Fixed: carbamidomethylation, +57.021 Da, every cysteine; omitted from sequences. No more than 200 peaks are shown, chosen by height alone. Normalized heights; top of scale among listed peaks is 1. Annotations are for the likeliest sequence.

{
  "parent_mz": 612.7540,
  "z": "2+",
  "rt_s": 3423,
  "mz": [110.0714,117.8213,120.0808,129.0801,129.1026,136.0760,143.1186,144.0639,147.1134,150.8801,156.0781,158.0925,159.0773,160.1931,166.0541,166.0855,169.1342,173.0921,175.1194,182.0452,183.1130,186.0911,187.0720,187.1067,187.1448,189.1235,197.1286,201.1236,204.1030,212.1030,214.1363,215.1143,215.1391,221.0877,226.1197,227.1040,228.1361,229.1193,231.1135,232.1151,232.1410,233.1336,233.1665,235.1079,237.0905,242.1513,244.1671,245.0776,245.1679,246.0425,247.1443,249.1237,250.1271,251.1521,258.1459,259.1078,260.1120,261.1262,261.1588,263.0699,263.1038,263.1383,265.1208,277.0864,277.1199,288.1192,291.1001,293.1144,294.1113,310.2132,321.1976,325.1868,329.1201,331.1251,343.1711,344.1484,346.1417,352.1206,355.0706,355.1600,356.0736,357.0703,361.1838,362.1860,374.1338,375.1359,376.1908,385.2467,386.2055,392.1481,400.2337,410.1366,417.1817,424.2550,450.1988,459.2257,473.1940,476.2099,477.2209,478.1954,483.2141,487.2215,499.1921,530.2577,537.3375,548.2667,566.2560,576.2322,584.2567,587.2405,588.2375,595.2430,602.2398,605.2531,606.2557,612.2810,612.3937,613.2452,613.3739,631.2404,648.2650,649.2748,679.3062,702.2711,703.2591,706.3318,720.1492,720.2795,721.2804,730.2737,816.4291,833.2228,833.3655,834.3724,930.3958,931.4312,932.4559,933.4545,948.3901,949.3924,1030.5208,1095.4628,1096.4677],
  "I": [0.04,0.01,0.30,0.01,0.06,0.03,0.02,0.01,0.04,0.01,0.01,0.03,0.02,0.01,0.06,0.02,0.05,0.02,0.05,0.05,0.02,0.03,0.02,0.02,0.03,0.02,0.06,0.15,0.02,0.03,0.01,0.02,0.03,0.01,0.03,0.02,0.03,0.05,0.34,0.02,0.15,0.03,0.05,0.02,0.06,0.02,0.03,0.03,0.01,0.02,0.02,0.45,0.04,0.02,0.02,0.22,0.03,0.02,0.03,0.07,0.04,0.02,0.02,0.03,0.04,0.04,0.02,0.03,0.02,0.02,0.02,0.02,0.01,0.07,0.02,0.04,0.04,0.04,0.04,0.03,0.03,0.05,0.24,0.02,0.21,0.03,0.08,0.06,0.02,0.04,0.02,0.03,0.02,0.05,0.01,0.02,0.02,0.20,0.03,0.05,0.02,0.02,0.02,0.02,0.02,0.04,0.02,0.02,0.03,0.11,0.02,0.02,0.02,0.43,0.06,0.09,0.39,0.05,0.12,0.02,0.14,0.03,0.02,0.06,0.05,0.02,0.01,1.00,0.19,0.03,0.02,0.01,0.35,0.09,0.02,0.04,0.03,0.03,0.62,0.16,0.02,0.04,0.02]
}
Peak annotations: 175.12 y1, 232.14 y2, 361.18 y3, 476.21 y4, 605.25 y5, 720.28 y6, 833.37 y7, 417.18 y7++, 948.39 y8, 1095.46 y9, 277.12 b2, 392.15 b3, 158.09 y1-NH3, 215.11 y2-NH3, 343.17 y3-H2O, 587.24 y5-H2O, 702.27 y6-H2O, 703.26 y6-NH3, 259.11 b2-H2O, 374.13 b3-H2O, 487.22 b4-H2O, 602.24 b5-H2O, 249.12 a2, 159.08 internal-EG-CO, 187.07 internal-EG, 201.12 internal-DL-CO, 229.12 internal-DL, 235.11 internal-FD-CO, 245.08 internal-DE, 263.10 internal-FD, 344.15 internal-DLD, 120.08 immonium F, 250.13 a2 isotope, 260.11 b2-H2O isotope, 362.19 y3 isotope, 375.14 b3-H2O isotope, 606.26 y5 isotope, 721.28 y6 isotope, 834.37 y7 isotope, 949.39 y8 isotope, 1096.47 y9 isotope
Ranked matches:
- EFDLDEDEGR (prob. 0.99)
Molecular formula: C50H73N13O23
Calculated monoisotopic mass: 1223.4942 Da
Explained intensity: 60%
Protein: Eukaryotic translation initiation factor 2 subunit 2 (eif2s2, Q6NY78)
Residues: 53-62
Neutral mass: 1223.493 Da
Stretches of unproven order: none

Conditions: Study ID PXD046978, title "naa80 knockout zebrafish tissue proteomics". Taxon: Danio rerio. Sample details: material: gut; genotype: wild type. Protein cleavage by trypsin. Instrument and fragmentation method: Orbitrap Exploris 480, HCD.